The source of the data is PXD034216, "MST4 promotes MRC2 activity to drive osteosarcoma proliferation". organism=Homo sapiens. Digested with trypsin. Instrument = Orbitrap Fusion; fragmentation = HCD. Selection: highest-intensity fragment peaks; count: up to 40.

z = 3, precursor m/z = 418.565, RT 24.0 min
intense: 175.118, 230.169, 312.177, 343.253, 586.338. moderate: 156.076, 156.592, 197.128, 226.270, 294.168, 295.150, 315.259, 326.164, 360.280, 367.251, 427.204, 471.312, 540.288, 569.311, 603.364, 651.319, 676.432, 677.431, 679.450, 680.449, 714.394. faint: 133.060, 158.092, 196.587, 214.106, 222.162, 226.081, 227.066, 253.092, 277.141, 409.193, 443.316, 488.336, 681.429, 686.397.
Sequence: (tmt)-LQDQLDHR
Estimated confidence: 99%
Modifications: a TMT 6/10/11-plex tag on the N-terminus
Backbone bonds with an ion: 7 of 7
From protein: Calcium release-activated calcium channel protein 1 (ORAI1, Q96D31)
Residues: 282-289
Taxon: Homo sapiens
Precursor neutral mass: 1252.673 Da
Residues whose order the peaks leave open: none
Marked peaks:
y1 175.12
y2 312.18
y2 2+ 156.59
y3 427.20
y3 2+ 214.11
y4 540.29
b1 343.25
b2 471.31
b3 586.34
b4 714.39
y1-NH3 158.09
y2-H2O 294.17
y2-NH3 295.15
y3-H2O 409.19
y5-NH3 651.32
y5-NH3 2+ 326.16
b3-NH3 569.31
a1 315.26
a2 443.32
a4 686.40
int(DH) 253.09
cleaved tag 230.17